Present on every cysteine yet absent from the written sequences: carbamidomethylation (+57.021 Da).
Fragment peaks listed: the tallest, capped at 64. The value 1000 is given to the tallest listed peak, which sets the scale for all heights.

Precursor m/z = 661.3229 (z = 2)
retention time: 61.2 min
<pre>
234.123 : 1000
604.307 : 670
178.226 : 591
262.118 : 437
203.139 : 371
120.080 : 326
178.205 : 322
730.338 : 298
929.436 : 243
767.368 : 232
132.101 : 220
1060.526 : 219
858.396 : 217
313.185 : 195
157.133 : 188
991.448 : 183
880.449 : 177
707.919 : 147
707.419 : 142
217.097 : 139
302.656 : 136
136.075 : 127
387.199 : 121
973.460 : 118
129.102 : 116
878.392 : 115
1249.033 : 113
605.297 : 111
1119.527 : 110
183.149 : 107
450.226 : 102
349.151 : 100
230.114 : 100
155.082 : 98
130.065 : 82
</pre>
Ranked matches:
- NFSGK[GG]DDIQAL	confident
Modifications: a diglycine remnant of ubiquitin on K5
Cleavages seen: 6 of 10
Source protein: E3 ubiquitin-protein ligase RNF213 (RNF213, Q63HN8)
Location: 2986-2996
Neutral mass: 1320.631 Da
Residues whose order the peaks leave open: G4-I8
Ion assignments: 120.080 [imm. F], 132.101 [y_1], 203.139 [y_2], 234.123 [a_2], 262.118 [b_2], 313.185 [y_3-H2O], 349.151 [b_3], 387.199 [int. SGK[GG]], 450.226 [y_7-NH3++], 604.307 [y_10++], 991.448 [b_8], 1060.526 [y_9]

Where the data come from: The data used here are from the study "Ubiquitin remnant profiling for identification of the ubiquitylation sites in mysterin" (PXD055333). The sample is from Homo sapiens. Recorded for this sample: strain: HEK293T; material: cells; genotype: mysterin RZ finger mutant (H4509A) overexpression; extract: K-ε-GG ubiquitin remnant peptide enrichment. Peptides were generated by digestion with trypsin. Mass spectrometer Orbitrap Fusion Lumos, fragmentation HCD.